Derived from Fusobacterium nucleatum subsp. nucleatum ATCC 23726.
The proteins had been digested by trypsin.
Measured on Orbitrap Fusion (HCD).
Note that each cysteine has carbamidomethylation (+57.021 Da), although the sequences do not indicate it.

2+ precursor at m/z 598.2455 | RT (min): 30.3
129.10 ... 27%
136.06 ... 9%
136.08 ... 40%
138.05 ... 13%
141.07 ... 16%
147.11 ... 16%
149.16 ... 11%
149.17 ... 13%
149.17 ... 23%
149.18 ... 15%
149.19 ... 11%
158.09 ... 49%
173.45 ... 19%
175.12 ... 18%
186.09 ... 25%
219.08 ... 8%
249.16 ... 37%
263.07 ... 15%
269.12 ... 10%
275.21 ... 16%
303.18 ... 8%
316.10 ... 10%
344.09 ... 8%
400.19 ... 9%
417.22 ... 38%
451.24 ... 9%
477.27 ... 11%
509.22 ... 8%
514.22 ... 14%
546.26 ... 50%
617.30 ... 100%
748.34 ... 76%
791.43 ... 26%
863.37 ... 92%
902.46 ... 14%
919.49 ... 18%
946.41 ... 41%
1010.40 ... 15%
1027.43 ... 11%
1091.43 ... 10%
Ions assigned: 158.09 a2, 175.12 y1, 186.09 b2, 219.08 int(AM[+15.9949]), 263.07 int(M[+15.9949]D), 269.12 b3-CH4SO, 303.18 y2, 316.10 b3-NH3, 400.19 y3-NH3, 417.22 y3, 546.26 y4, 617.30 y5, 748.34 y6, 863.37 y7, 946.41 y8-CH4SO, 1010.40 y8
Top candidate: NAM[+15.9949]DMAENQR (99%)
Backbone bonds with an ion: 8 of 9
From protein: Outer membrane autotransporter barrel domain protein (HMPREF0397_0489, D5RBA4)
Residues: 144-153
Taxon: Fusobacterium nucleatum
Order not fixed by the main ion series: N1-A2